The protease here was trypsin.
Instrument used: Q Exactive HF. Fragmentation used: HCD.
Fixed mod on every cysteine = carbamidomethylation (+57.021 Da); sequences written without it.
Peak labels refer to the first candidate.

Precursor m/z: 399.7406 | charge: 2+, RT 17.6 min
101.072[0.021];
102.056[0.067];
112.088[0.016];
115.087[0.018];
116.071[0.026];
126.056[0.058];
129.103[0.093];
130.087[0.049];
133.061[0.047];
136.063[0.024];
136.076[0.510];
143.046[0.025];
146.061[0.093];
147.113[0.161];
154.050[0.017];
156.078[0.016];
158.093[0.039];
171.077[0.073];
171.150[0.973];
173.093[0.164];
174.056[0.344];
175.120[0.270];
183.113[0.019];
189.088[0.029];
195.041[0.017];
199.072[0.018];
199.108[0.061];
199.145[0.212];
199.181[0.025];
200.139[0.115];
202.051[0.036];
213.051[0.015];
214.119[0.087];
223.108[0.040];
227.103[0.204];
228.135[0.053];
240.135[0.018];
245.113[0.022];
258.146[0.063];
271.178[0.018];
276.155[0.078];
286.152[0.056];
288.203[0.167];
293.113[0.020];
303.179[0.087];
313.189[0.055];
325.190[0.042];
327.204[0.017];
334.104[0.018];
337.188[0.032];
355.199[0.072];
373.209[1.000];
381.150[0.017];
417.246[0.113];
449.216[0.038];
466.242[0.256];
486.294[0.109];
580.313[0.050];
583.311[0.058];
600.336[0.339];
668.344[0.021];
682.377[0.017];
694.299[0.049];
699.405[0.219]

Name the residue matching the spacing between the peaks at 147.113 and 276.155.
The gap equals 129.042 and corresponds to glutamate (E), which has a residue mass of 129.043.

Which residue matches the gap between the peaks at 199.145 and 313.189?
A difference of 114.044 is observed; it matches asparagine (N), residue mass 114.043.

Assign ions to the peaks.
immonium E = 102.056; y1-H2O = 129.103; y1-NH3 = 130.087; y1 = 147.113; a2 = 171.150; int. PE-CO = 199.108; b2 = 199.145; int. NL-CO = 200.139; int. VN = 214.119; int. PE = 227.103; int. NL = 228.135; y2-H2O = 258.146; y2 = 276.155; b3 = 313.189; int. NLP = 325.190; int. VNL = 327.204; y3-H2O = 355.199; y3 = 373.209; y4 = 486.294; y5-NH3 = 583.311; y5 = 600.336; y6-NH3 = 682.377; y6 = 699.405

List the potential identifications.
  VVNLPEK (confidence 99%)

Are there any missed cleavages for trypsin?
No missed cleavages.